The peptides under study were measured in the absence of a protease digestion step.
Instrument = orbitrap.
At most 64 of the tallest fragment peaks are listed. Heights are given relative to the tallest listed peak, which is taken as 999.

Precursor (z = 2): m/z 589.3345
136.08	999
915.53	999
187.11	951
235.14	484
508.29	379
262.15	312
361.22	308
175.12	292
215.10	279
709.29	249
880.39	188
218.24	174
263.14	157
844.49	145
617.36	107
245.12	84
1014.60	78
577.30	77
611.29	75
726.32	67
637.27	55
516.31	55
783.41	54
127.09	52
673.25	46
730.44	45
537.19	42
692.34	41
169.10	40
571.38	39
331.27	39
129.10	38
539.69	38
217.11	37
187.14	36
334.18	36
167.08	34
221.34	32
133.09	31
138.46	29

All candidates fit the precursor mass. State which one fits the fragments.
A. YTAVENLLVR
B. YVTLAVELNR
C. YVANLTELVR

It is C, YVANLTELVR. Matched b and y ions stand at 2 for A, 4 for B and 9 for C.

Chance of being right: 0.99
What each peak is:
136.08	Imm-Y
175.12	y1
235.14	a2
245.12	b2-H2O
263.14	b2
334.18	b3
516.31	y4
617.36	y5
730.44	y6
844.49	y7
915.53	y8
1014.60	y9